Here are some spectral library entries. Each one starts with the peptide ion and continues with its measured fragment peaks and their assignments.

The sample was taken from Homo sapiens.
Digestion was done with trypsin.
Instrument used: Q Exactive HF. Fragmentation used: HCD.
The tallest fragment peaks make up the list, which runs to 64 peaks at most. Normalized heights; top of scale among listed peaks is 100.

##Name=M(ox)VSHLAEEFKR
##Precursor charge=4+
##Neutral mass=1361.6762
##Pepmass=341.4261
mz  norm. int.  label
99.092  7
100.112  11
102.055  25  immonium E
104.053  11  immonium M
110.071  40  immonium H
120.081  100  immonium F
127.086  13
129.102  69
130.086  27
136.075  20
143.081  75
143.117  14
147.112  37
155.117  7
157.133  10
171.112  8
173.092  7
175.119  46  y1
185.128  8
187.144  40
190.107  18
191.084  27
197.103  7
197.127  11
201.087  8
214.129  8
215.138  7
217.133  8  y3-NH3²⁺
219.148  10
225.097  13
225.644  33  y3²⁺
229.652  10
235.106  12
244.164  8
260.195  7
281.161  7  y4-H2O²⁺
286.187  7  y2-NH3
303.213  29  y2
304.169  6
311.185  8
325.426  13  precursor-CH4SO⁴⁺
325.675  9  precursor-CH4SO⁴⁺ M+1
338.181  8  internal SHL
343.852  15  y8³⁺
345.681  12  y5-H2O²⁺
354.686  8  y5²⁺
360.687  9
361.194  16
372.863  14  y9³⁺
390.206  24  y6²⁺
401.752  20
407.202  7  b4-CH4SO
409.216  16  internal SHLA
422.237  6
437.249  17  internal VSHL
442.263  11
446.745  9  y7²⁺
450.282  15  y3
460.275  13
579.322  16  y4
588.370  21
607.326  8
708.362  10  y5
779.399  10  y6
Estimated probability: 0.99

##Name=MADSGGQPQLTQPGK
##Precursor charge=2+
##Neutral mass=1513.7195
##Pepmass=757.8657
mz  norm. int.  label
120.081  12
129.102  31  y1-H2O
130.068  10
147.112  18  y1
171.112  21
173.092  6
175.090  25  a2
201.086  23
203.084  18  b2
204.134  17  y2
212.103  18
213.087  5
226.119  17
229.154  63
230.113  17
240.098  14
243.110  5  internal GGQ
258.107  20
300.155  15
301.186  94  y3
317.182  6
318.110  27  b3
323.134  7
329.145  23
329.180  5
330.141  6  internal SGGQ
330.201  41
339.202  14  internal PQL
341.146  29
359.155  13
383.192  24
394.209  5
400.218  5
411.234  12  y4-H2O
412.170  22
412.220  17  y4-NH3
422.238  14
423.222  5
428.211  14
429.245  5  y4
430.192  13
440.252  13
483.257  12
484.239  12
493.241  5
494.225  5
501.265  12
511.249  69
512.245  20
529.260  76
530.278  17
536.211  16
550.296  5
551.283  7
568.310  35  internal PQLTQ
569.302  6
643.374  13  y6
647.235  12  b7
722.375  5
739.391  19
868.483  100  y8
1053.561  5  y10
1110.579  11  y11
1312.633  5  y13
Estimated probability: 0.99

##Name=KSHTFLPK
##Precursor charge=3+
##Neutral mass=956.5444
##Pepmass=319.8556
mz  norm. int.  label
69.070  3
70.066  60  immonium P
72.081  19
74.061  13  y1²⁺
84.045  6
84.081  85  immonium K-NH3
85.065  3
86.097  100  immonium L/I
88.022  6
101.107  4  a1
110.071  22  immonium H
115.087  4
116.071  9
120.081  24  immonium F
127.086  6
129.066  3
129.102  31  y1-H2O
130.086  18  y1-NH3
133.043  2
136.075  9
143.118  2
147.113  29  y1
154.589  10
155.080  4
159.112  5
166.086  2
168.587  4  b3-NH3²⁺
175.119  9
177.101  3  b3²⁺
187.107  2
197.103  3  internal SH-CO
199.180  12
219.111  2  b4-NH3²⁺
221.127  5  internal TF-CO
225.098  8  internal SH
226.154  8  y2-H2O
227.176  2
230.149  3
244.165  31  y2
248.160  13
249.122  3  internal TF
249.160  3
258.144  2
265.118  2
269.641  7
277.155  2  y7³⁺
278.647  7
283.639  3
287.159  2
288.203  2
292.644  3  b5-NH3²⁺
308.174  6
336.165  2  b3-NH3
357.249  5  y3
393.221  3
406.227  3  b7²⁺
411.222  9
415.232  2  y7²⁺
419.202  2
524.307  7
539.305  4
566.273  4
568.285  2
584.281  3  b5-NH3
Estimated probability: 0.99

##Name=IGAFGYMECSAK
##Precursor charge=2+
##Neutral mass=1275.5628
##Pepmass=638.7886
mz  norm. int.  label
101.071  23
102.055  16  immonium E
110.071  60
120.081  100  immonium F
127.086  22
129.102  79  y1-H2O
130.086  15  y1-NH3
136.075  75  immonium Y
141.102  13
143.117  21  a2
147.112  29  y1
155.080  26
157.133  12
171.112  52  b2
173.091  11
173.128  14
175.118  60
183.148  7
185.092  12
185.164  69
187.108  12
187.143  13
191.117  13
197.128  18
199.107  12
199.180  32
200.139  13  y2-H2O
201.123  22  y2-NH3
205.096  12
213.159  40
214.118  18
215.139  13
225.097  23
227.174  15
228.134  13
229.118  11
231.096  53
240.132  10
242.149  24  b3
272.171  15
293.116  10
303.214  11
408.188  11  y4
418.240  13
486.301  13
515.167  16
604.301  16
625.316  12
661.289  15
668.270  13  y6
695.277  12
717.380  23
730.362  12
789.381  12
790.406  14
801.403  20
820.391  15
872.441  17
888.356  25  y8
921.436  11
959.472  27
1035.417  7  y9
1163.463  11  y11
1164.492  10
Estimated probability: 0.99

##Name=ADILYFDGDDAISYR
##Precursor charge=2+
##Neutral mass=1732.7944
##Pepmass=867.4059
mz  norm. int.  label
120.080  14  immonium F
126.054  3
128.723  3
129.101  11
136.076  23  immonium Y
136.084  3
143.117  3
147.057  3
147.112  5
155.069  3
157.133  4
159.076  2  a2
171.112  3
175.118  16  y1
185.164  5
187.071  4  b2
197.127  3
199.180  6  internal IL-CO
201.122  11  internal IS
204.086  5
213.159  4
215.137  3
227.175  4  internal IL
228.135  4
229.118  3  internal DI
244.166  3
249.159  15  internal LY-CO
270.107  3
272.161  4  a3
277.155  11  internal LY
283.143  5
300.155  65  b3
338.180  4  y2
346.744  3
350.135  11
385.240  4
413.238  14  b4
418.198  3
425.216  22  y3
437.217  3
456.681  3
463.218  6
520.617  3
538.294  5  y4
576.302  4  b5
609.337  35  y5
609.705  3
619.999  6
632.300  3
697.346  3
724.361  21  y6
896.412  56  y8
897.397  23
1011.435  47  y9
1067.765  4
1087.596  4
1158.505  100  y10
1160.528  6
1247.614  4
1288.625  4
1303.527  4
1321.566  77  y11
1323.588  10
1434.662  12  y12
Estimated probability: 0.99